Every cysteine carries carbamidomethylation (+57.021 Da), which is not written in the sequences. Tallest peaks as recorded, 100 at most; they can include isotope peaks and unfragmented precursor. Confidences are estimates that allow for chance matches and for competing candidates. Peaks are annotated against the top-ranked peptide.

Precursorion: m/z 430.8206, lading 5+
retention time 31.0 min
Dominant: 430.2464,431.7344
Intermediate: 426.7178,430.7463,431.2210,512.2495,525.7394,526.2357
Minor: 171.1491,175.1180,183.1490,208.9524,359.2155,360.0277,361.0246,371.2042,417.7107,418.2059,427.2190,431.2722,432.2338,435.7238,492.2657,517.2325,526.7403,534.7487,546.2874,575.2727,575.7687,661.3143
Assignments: 512.2495 y_5 | 371.2042 y_7^2 +TK | 435.7238 y_8^2 +E | 492.2657 y_9^2 +I | 534.7487 b_9^2 | 426.7178 y_8-H2O^2 | 517.2325 b_4-NH3 | 525.7394 b_9-H2O^2 | 526.2357 b_9-NH3^2 | 575.2727 b_10-H2O^2 | 427.2190 y_8-H2O^2+i | 526.7403 b_9-NH3^2+i
Interpretation: QYKNPHNGEVIETKGGNHK, probability 90%
Monoisotopic mass: 2149.0665 Da | Precursor error: +0.1 ppm | Explained intensity: 30% | Bond coverage: 5 of 18 | Residues whose order the peaks leave open: Q1-E9, T13-K14, G15-K19

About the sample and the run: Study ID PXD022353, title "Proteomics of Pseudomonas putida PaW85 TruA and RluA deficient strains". Sample organism: Pseudomonas putida KT2440. Experimental condition: strain: PaW85 (KT2440 isogenic); material: whole cells; genotype: wild type; medium: M9 glucose + casamino acids; time: mid-log phase. Enzymatic digestion was performed using trypsin. Note that the instrument was LTQ Orbitrap XL.